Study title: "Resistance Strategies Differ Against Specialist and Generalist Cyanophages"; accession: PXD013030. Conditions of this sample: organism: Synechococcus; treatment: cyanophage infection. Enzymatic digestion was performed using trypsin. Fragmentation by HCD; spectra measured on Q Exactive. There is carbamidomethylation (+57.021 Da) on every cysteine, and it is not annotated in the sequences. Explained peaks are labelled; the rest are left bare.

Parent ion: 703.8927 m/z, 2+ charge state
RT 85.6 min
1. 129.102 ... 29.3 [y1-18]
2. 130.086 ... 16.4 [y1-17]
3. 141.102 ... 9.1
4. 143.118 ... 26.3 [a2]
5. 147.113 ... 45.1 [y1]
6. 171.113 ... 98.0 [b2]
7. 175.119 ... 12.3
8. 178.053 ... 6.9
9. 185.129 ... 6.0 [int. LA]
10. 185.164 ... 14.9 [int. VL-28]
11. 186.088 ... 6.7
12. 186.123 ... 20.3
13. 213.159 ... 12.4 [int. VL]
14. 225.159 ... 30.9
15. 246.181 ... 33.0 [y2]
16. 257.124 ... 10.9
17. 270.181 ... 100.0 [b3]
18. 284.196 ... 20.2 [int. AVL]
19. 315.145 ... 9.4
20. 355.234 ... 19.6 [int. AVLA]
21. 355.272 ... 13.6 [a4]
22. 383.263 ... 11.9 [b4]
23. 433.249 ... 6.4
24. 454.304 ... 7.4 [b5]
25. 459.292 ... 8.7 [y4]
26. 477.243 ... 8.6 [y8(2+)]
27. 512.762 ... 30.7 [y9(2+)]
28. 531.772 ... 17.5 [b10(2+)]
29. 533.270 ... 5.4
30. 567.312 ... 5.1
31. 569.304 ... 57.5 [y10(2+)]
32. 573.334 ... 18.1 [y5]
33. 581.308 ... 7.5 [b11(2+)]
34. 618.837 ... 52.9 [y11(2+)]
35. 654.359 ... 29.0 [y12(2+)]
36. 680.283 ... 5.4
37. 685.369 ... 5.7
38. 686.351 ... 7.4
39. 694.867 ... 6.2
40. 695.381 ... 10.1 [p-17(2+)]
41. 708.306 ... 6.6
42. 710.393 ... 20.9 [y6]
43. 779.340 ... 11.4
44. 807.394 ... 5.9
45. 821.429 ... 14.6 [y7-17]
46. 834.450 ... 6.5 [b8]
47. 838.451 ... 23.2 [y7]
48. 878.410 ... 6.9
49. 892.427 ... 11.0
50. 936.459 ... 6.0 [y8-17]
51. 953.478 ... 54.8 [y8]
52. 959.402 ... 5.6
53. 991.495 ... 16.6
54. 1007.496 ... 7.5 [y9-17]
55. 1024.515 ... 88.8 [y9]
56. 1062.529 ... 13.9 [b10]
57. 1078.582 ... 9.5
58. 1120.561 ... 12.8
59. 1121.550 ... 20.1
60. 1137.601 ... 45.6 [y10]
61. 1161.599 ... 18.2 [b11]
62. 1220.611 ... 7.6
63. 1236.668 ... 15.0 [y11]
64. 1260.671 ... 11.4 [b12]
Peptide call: VAVLADQHNNVVK
Certainty: 99%
Error: +2.2 ppm
Bonds covered: 12 of 12
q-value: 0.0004
Precursor neutral mass: 1405.771 Da
Order taken from the database: none